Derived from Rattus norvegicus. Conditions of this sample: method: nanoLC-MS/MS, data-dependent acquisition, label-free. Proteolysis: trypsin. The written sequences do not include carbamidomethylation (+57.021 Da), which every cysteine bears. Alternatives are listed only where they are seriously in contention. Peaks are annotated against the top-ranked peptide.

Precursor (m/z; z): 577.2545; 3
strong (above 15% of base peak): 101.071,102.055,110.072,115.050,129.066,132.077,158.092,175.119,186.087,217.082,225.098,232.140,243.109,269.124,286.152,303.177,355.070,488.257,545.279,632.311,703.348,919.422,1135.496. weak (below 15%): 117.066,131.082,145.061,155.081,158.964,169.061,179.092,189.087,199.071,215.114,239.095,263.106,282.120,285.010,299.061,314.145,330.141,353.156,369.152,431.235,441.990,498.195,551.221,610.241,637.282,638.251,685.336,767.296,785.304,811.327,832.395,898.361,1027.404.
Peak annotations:
632.311	y7
101.071	immonium Q
545.279	y6
115.050	b2
110.072	immonium H
243.109	b3
703.348	y8
488.257	y5
303.177	y3
186.087	internal-GQ
225.098	b3-H2O
175.119	y1
217.082	internal-SE
102.055	immonium E
1135.496	y12
129.066	internal-AG
286.152	y3-NH3
158.092	y1-NH3
232.140	y2
919.422	y10
215.114	a3
314.145	b4
1027.404	b11
145.061	internal-GS
431.235	y4
199.071	internal-SE-H2O
189.087	internal-SE-CO
685.336	y8-H2O
330.141	internal-SGGQ
898.361	b10
369.152	internal-GSHS
117.066	internal-GS-CO
353.156	b5-H2O
282.120	internal-GSH
811.327	b9
832.395	y9
Putative peptide: GGQAGSHSESEASGGQAGR
Estimated confidence: 0.99
Modified residues: none; Theoretical neutral mass: 1728.7412 Da; Share of listed intensity explained: 81%; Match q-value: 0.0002; Measured neutral mass: 1728.742 Da